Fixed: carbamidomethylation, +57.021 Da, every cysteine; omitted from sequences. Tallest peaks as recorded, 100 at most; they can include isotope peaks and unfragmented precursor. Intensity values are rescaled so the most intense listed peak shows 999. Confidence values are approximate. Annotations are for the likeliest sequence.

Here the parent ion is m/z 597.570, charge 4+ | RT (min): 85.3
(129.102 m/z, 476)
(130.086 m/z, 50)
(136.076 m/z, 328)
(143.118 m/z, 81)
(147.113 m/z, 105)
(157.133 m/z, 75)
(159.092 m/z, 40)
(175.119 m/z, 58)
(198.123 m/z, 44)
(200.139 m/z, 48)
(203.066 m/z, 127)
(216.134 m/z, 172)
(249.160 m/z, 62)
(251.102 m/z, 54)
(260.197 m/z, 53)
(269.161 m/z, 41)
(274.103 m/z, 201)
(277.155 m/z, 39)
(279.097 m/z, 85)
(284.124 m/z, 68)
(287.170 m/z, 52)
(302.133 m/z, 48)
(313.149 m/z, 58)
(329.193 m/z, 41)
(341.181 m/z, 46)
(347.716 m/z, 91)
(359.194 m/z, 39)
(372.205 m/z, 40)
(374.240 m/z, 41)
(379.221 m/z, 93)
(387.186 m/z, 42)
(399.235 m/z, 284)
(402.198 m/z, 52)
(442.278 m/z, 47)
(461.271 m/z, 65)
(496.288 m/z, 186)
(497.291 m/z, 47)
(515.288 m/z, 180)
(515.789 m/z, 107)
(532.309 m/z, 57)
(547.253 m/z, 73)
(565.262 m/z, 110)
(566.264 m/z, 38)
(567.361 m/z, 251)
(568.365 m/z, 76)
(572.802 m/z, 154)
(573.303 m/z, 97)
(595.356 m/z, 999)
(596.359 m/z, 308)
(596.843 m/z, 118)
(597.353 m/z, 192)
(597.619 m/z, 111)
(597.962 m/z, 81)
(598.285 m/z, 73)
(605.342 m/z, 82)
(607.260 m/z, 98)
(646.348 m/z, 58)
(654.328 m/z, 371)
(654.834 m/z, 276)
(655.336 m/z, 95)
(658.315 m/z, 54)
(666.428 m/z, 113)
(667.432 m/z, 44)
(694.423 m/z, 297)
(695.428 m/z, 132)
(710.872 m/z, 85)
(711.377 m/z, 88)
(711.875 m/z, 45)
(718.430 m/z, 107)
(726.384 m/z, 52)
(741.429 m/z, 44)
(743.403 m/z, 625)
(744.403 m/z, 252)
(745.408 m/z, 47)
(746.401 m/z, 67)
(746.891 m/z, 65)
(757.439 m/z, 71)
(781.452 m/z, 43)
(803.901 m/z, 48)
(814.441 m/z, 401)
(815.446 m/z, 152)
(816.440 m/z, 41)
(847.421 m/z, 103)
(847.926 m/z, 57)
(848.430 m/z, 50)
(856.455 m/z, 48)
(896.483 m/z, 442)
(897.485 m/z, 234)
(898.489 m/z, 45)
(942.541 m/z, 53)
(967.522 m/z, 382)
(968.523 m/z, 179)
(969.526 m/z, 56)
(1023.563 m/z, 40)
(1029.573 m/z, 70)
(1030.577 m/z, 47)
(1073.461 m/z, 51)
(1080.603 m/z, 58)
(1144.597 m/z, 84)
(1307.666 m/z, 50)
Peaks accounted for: 129.102 (y1-H2O); 130.086 (y1-NH3); 136.076 (imm Y); 147.113 (y1); 198.123 (internal SK-H2O); 200.139 (internal KA); 203.066 (internal SD); 216.134 (internal SK); 249.160 (internal IY-CO); 251.102 (internal YD-CO); 260.197 (y2); 269.161 (internal SKA-H2O); 274.103 (internal SDA); 277.155 (internal IY); 279.097 (internal YD); 284.124 (internal VSD-H2O); 287.170 (internal SKA); 302.133 (internal VSD); 347.716 (b6 2+); 372.205 (y7 2+); 374.240 (y3); 387.186 (internal SDAI); 399.235 (b3); 402.198 (internal DSKA); 461.271 (y4); 496.288 (b4); 497.291 (b4 13C); 515.288 (y10 2+); 515.789 (y10 2+ 13C); 532.309 (y5); 567.361 (a5); 568.365 (a5 13C); 572.802 (y11 2+); 573.303 (y11 2+ 13C); 595.356 (b5); 596.359 (b5 13C); 646.348 (y6); 654.328 (y12 2+); 654.834 (y12 2+ 13C); 655.336 (y12 2+ 13C2); 666.428 (a6); 667.432 (a6 13C); 694.423 (b6); 695.428 (b6 13C); 710.872 (y13 2+); 711.377 (y13 2+ 13C); 711.875 (y13 2+ 13C2); 726.384 (y7-NH3); 743.403 (y7); 744.403 (y7 13C); 745.408 (y7 13C2); 746.401 (y14 2+); 781.452 (b7); 803.901 (y15 2+); 814.441 (y8); 815.446 (y8 13C); 847.421 (y16 2+); 847.926 (y16 2+ 13C); 848.430 (y16 2+ 13C2); 896.483 (b8); 897.485 (b8 13C); 898.489 (b8 13C2); 942.541 (y9); 967.522 (b9); 968.523 (b9 13C); 969.526 (b9 13C2); 1029.573 (y10); 1030.577 (y10 13C); 1080.603 (b10); 1144.597 (y11); 1307.666 (y12)
Candidate: RLEPVVSDAIYDSKAPNASNLK
Match confidence: 0.99
Modified residues: none; Calculated mass: 2386.2492 Da; Protein: Nuclear factor NF-kappa-B p105 subunit (NFKB1, P19838); Protein positions: 230-251; Protein's organism: Homo sapiens

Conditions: Sample origin: Homo sapiens. Recorded for this sample: material: peripheral blood mononuclear cells; treatment: inflammatory stimulation plus dexamethasone; extract: cytoplasmic proteins. Cleaved with trypsin. Fragmentation mode: HCD.